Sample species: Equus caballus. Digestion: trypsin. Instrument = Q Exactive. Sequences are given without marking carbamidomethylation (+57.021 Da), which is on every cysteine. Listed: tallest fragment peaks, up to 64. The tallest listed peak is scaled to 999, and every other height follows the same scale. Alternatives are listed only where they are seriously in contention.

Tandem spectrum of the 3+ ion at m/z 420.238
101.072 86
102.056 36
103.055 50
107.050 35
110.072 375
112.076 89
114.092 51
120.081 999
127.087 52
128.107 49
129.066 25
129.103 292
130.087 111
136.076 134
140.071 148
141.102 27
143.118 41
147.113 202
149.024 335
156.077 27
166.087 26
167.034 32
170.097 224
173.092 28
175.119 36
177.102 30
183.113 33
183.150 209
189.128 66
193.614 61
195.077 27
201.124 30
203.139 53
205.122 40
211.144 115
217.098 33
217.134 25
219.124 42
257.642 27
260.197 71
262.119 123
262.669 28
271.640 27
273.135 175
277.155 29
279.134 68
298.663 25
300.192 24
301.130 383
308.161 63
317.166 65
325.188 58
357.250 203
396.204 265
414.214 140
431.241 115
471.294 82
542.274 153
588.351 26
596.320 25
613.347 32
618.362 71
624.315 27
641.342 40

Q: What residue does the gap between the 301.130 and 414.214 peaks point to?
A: Difference 113.084, in line with leucine or isoleucine (L/I) (residue mass 113.084).

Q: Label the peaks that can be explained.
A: 101.072 (imm(Q)); 110.072 (imm(H)); 120.081 (imm(F)); 129.103 (y1-H2O); 130.087 (y1-NH3); 136.076 (imm(Y)); 147.113 (y1); 183.150 (int PI-CO); 211.144 (int PI); 260.197 (y2); 262.119 (int FN); 271.640 (b4++); 273.135 (a2); 277.155 (int YL); 301.130 (b2); 325.188 (int NPI); 357.250 (y3); 396.204 (b3-H2O); 414.214 (b3); 471.294 (y4); 542.274 (b4); 613.347 (a5); 618.362 (y5); 624.315 (b5-NH3); 641.342 (b5)

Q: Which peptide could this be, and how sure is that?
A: HYLQVFNPIK
Match confidence: 0.99

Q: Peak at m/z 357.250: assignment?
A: Assignment for m/z 357.250: y3, i.e. the last 3 residues (PIK), charge 1+.

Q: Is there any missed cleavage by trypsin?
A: No.

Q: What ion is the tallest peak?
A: mz=120.081; ion=imm(F); description=the immonium ion of phenylalanine